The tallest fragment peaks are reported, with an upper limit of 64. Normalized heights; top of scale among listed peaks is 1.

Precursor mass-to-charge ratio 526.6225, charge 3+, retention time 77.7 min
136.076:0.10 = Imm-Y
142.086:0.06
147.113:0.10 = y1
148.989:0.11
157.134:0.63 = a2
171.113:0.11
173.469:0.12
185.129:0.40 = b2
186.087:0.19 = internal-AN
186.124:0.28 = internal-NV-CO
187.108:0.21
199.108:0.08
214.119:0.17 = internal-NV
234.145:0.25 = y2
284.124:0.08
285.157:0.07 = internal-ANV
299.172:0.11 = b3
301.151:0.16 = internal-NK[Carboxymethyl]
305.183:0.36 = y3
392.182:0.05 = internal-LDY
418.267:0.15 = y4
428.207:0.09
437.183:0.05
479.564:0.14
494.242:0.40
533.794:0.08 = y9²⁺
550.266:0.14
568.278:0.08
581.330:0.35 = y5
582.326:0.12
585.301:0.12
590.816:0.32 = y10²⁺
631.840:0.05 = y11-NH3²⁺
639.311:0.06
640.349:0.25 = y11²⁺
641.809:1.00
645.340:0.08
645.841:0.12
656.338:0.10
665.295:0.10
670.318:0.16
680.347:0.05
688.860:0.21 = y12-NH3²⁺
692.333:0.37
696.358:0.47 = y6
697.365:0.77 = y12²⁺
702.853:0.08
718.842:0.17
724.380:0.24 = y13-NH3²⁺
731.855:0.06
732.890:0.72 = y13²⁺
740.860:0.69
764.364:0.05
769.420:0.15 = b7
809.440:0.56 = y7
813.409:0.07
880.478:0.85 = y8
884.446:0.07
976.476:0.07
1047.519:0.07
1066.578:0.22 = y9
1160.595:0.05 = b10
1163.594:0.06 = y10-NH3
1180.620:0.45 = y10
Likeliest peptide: IANVNK[Carboxymethyl]ALDYIASK (75%)
Neutral mass: 1576.846 Da

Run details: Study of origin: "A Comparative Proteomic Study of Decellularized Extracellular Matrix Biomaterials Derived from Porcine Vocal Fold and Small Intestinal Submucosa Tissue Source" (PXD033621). The sample analysed here came from Sus scrofa. Experimental condition: material: vocal fold; treatment: native (not decellularized). Proteolysis was carried out with trypsin. The instrument in this experiment was Orbitrap Fusion.